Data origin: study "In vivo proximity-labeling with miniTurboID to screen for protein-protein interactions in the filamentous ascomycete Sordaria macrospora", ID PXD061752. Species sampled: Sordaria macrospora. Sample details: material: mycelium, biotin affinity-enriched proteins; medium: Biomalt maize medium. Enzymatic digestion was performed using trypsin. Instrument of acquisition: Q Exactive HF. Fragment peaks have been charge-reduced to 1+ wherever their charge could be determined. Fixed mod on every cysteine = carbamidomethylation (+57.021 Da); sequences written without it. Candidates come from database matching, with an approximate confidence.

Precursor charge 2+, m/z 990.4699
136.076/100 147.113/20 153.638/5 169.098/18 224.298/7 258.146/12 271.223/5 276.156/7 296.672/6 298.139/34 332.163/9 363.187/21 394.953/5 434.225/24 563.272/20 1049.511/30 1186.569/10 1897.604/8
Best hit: VSYPAEFHSQTAVEASEK 90%
PTMs: none
Molecular formula: C87H130N22O31
Theoretical neutral mass: 1978.9272 Da
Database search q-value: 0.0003
Source protein: 2-methylcitrate dehydratase (SMACR_01359, A0A8S8ZW27)
Residues: 358-375
Protein's organism: Sordaria macrospora
Measured neutral mass: 1978.925 Da
Ions assigned: 136.08 -> immonium Y; 147.11 -> y1; 169.10 -> b2-H2O; 258.15 -> y2-H2O; 276.16 -> y2; 298.14 -> internal PAE; 332.16 -> b3-H2O; 363.19 -> y3; 434.23 -> y4; 563.27 -> y5; 1049.51 -> y10; 1186.57 -> y11